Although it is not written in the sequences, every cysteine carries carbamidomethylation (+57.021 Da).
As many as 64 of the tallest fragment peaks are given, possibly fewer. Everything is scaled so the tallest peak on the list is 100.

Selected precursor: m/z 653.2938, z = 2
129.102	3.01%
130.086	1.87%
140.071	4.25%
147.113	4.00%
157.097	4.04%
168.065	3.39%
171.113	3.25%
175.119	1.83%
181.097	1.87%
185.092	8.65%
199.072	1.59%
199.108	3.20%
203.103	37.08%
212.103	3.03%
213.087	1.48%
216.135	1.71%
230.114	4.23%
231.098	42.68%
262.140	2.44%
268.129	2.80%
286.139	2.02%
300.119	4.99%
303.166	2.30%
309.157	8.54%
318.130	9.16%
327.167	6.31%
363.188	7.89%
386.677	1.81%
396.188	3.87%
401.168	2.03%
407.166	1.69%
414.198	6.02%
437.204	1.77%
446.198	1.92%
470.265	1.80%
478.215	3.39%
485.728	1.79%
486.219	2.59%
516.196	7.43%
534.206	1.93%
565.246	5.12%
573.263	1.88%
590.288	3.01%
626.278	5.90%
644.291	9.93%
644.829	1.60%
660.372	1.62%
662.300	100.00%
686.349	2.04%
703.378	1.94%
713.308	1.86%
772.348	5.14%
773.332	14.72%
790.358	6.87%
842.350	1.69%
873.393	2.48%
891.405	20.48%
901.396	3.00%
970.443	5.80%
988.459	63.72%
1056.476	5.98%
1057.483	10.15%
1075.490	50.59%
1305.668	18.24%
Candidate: TESPTQPSDTDK, 99%
Elemental formula: C52H84N14O25 | Calculated monoisotopic mass: 1304.5732 Da | Error: -0.1 ppm | Matched intensity: 88% | Backbone bonds with an ion: 10 of 11 | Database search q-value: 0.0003 | Taxon: Mus musculus | Precursor neutral mass: 1304.573 Da
Fragment ions: 129.102: y(1)-H2O | 130.086: y(1)-NH3 | 147.113: y(1) | 157.097: internal-SP-CO | 171.113: internal-PT-CO | 181.097: internal-PT-H2O | 185.092: internal-SP | 199.108: internal-PT | 203.103: a(2) | 212.103: internal-TQ-H2O | 213.087: b(2)-H2O | 230.114: internal-TQ | 231.098: b(2) | 262.140: y(2) | 268.129: internal-SPT-H2O | 286.139: internal-SPT | 300.119: b(3)-H2O | 309.157: internal-PTQ-H2O | 318.130: b(3) | 327.167: internal-PTQ | 363.188: y(3) | 386.677: y(7)-H2O²⁺ | 401.168: internal-PSDT | 414.198: internal-SPTQ | 437.204: y(8)-H2O²⁺ | 478.215: y(4) | 485.728: y(9)-H2O²⁺ | 486.219: y(9)-NH3²⁺ | 516.196: internal-PSDTD | 565.246: y(5) | 626.278: b(6)-H2O | 644.291: b(6) | 662.300: y(6) | 772.348: y(7)-H2O | 773.332: y(7)-NH3 | 790.358: y(7) | 873.393: y(8)-H2O | 891.405: y(8) | 970.443: y(9)-H2O | 988.459: y(9) | 1057.483: y(10)-H2O | 1075.490: y(10)

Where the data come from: The material is from Mus musculus. Recorded for this sample: strain: EGFP-SSC cell line; material: spermatogonial stem cell lysate; treatment: H3S10ph peptide bait; time: 48 h differentiation co-culture; extract: biotin-streptavidin peptide pull-down, on-bead digest. Enzyme used for proteolysis: trypsin. Data were collected on Orbitrap Fusion Lumos. Fragment peaks have been charge-reduced to 1+ wherever their charge could be determined.